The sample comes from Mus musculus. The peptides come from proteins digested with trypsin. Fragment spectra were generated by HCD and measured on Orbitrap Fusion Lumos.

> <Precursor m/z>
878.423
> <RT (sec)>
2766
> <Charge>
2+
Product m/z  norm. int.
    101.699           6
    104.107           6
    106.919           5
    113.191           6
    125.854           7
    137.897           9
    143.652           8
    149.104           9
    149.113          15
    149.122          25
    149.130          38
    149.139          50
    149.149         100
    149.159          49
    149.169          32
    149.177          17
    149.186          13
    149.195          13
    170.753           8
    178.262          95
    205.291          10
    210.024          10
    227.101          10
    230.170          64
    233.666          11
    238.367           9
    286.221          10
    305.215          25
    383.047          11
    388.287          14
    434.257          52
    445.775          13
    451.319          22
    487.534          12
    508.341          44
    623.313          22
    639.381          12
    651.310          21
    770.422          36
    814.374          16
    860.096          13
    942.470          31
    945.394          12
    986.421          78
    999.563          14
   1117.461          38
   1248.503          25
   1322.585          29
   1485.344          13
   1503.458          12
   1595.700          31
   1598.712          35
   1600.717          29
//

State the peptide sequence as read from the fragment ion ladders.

At charge 2+, a precursor m/z of 878.423 gives a neutral mass of 1754.831 Da.

The y series goes from the C-terminus, and its starting value is water plus a proton (19.018):
y1 451.319: +432.301 = K(+304.21)
y2 508.341: +57.022 = G
y3 639.381: +131.040 = M
y4 770.422: +131.041 = M
y6 942.470: +172.048 = possibly D + G
y? 1322.585: +380.115 = a gap of unknown composition
From the last y ion to the whole peptide (MH+): 433.25 = E with the terminal +304.21

b series, read from the N-terminus, starting from a proton (1.007):
b1 434.257: +433.250 = E with the terminal +304.21
b3 651.310: +217.053 = possibly C(+57.02) + G
b4 814.374: +163.064 = Y
b6 986.421: +172.047 = possibly D + G
b7 1117.461: +131.040 = M
b8 1248.503: +131.042 = M
Gap between the last b ion and the whole peptide (MH+, less water): 489.33 = possibly G + K(+304.21)

From these steps alone: [TMTpro]-E<217.053>Y<172.047>MMGK[TMTpro].

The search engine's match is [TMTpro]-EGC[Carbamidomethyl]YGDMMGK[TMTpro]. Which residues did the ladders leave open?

Gap 217.053 -> GC[Carbamidomethyl] (217.052)
Gap 172.047 -> GD (172.048)
Peptide mass: 1754.829 Da (calculated).

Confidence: confident, 99%
Fragment matches:
986.421  b6
434.257  b1
508.341  y2
1117.461  b7
770.422  y4
942.470  y6
1322.585  y9
1248.503  b8
305.215  whole tag
623.313  a3
451.319  y1
651.310  b3
814.374  b4
639.381  y3